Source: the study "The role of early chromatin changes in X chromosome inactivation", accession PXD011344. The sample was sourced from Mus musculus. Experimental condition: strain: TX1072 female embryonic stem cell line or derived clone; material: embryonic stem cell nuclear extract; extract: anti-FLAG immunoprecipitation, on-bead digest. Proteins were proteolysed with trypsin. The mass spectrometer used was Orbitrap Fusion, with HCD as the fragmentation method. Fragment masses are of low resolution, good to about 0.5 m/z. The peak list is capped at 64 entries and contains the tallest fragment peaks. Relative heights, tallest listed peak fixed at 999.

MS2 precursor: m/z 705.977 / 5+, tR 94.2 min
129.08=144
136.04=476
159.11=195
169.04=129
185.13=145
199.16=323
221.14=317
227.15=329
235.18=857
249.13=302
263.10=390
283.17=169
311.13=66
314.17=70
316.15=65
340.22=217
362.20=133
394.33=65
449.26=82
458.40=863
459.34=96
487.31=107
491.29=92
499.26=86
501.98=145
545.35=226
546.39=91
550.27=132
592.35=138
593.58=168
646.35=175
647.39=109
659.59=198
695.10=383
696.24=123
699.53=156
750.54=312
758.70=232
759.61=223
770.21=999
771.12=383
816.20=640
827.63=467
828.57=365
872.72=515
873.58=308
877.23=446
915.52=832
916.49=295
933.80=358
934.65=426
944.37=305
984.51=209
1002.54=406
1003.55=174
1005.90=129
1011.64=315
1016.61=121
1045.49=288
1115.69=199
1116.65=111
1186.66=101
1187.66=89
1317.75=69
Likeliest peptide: YVMTTTTLERTEGLSVLNQAMAVIKEKIEEK
Estimated confidence: very likely
PTMs: none; Monoisotopic mass: 3524.8470 Da; Matched intensity: 26%; Bonds covered: 9 of 30; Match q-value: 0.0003; Taxon: Mus musculus; Order not shown by the fragments: Y1-V2, T5-L17, N18-A20, I24-E26, K27-K31
Fragment assignments:
ion	m/z
y1-H2O	129.08
imm Y	136.04
a2	235.18
b2	263.10
b3	394.33
y5	646.35
y11++	659.59
y14++	816.20
y15++ or y23+++	872.72
y27+++	1011.64
y8	1016.61
y9	1115.69
y9 isotope	1116.65
y10	1186.66
y10 isotope	1187.66
y11	1317.75